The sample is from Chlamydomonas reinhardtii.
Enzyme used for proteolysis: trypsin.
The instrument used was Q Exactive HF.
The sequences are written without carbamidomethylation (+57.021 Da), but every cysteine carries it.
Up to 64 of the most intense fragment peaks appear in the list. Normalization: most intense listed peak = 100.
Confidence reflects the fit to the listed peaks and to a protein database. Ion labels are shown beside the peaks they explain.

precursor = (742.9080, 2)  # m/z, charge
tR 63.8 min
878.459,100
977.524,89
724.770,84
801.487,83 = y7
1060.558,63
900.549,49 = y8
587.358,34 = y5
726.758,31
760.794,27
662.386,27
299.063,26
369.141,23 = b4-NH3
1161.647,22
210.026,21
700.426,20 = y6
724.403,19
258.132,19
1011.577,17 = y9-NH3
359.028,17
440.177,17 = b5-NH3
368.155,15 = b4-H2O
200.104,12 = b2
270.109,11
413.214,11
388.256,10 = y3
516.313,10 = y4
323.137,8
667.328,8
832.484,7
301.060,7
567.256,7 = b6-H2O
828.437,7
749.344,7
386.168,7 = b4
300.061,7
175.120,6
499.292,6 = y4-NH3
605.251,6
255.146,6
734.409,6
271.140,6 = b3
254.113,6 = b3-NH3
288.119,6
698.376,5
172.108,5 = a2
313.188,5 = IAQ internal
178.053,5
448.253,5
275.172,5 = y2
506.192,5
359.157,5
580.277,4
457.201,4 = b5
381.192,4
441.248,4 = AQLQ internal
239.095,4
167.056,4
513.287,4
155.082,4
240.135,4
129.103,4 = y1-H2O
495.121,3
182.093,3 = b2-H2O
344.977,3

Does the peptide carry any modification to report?
No, there is none to report.

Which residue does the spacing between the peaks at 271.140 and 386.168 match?
The observed gap, 115.028, agrees with the residue mass of aspartate (D), 115.027.

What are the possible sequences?
QAADAQVTIAQLQK
How sure: near certain, 99%
Next best: nothing close
Probable second peptide in the scan: DTAAM[Oxidation]VTDTIATTR (2+), giving 175.120 is y1; 288.119 is b3; 359.157 is b4; 448.253 is y4; 506.192 is b5; 662.386 is y6; 878.459 is y8; 977.524 is y9